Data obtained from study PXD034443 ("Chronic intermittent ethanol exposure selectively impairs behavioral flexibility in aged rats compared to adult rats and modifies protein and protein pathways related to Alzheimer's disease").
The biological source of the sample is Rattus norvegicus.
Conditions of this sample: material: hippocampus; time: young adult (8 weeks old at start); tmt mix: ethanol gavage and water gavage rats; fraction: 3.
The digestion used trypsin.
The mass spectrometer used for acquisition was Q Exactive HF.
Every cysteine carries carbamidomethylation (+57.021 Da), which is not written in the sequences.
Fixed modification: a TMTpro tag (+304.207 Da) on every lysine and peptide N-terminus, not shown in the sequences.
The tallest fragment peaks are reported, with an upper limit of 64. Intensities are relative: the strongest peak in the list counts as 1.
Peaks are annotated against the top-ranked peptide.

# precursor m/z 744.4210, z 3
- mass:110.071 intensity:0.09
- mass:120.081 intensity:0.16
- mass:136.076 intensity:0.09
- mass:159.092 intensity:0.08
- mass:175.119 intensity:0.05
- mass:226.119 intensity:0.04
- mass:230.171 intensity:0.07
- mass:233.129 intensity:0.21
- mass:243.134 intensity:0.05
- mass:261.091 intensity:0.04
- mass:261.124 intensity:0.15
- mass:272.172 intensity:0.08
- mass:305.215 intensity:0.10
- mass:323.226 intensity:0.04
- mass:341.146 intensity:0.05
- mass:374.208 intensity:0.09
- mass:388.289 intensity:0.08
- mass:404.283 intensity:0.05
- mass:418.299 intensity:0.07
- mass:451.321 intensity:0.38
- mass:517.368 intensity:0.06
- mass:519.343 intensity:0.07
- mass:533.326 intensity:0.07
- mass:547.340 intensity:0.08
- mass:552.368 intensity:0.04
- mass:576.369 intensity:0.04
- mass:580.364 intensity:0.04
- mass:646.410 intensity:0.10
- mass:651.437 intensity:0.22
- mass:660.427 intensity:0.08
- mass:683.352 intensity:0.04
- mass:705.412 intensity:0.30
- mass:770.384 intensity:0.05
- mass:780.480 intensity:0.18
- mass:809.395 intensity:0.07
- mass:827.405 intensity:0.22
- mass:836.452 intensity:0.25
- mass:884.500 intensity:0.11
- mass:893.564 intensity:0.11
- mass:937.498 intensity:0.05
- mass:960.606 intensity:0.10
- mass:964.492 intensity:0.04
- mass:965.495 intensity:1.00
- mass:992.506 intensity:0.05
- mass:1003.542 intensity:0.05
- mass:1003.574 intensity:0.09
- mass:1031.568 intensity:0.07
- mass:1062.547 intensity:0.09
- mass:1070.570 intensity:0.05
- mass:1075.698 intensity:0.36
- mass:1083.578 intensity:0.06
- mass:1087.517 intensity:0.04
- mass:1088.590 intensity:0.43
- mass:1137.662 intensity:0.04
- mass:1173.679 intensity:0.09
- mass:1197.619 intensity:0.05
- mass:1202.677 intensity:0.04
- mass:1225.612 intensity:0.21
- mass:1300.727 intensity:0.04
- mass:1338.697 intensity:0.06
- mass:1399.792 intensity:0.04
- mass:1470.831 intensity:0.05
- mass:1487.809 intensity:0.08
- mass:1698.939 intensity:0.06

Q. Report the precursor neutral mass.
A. Subtract 1.00728 from the m/z and multiply the result by 3: 2230.241 Da.

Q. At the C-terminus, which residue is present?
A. Lysine [K].

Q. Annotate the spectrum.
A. y1 +K at 451.321, y3 +LS at 651.437, y4 +E at 780.480, y5 +L at 893.564, b2 +TL at 519.343, b3 +G at 576.369, b4 +E at 705.412, b5 +M at 836.452, b6 +E at 965.495, b7 +P at 1062.547, b8 +Y at 1225.612, b9 +L at 1338.697, a6 at 937.498, a8 at 1197.619, internal PY-CO at 233.129, internal LE at 243.134, internal EM at 261.091, internal PY at 261.124, internal PYL at 374.208, imm(Y) at 136.076, tag ion at 305.215

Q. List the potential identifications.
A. TLGEMEPYLLELSK
Confidence: secure, 98%

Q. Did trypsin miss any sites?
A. There are none.

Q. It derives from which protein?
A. Diphthine--ammonia ligase (Dph6, Q5M9F5), residues 179 to 192.

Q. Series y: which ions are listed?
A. y1, y3, y4 and y5.

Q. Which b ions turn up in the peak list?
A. b2, b3, b4, b5, b6, b7, b8 and b9.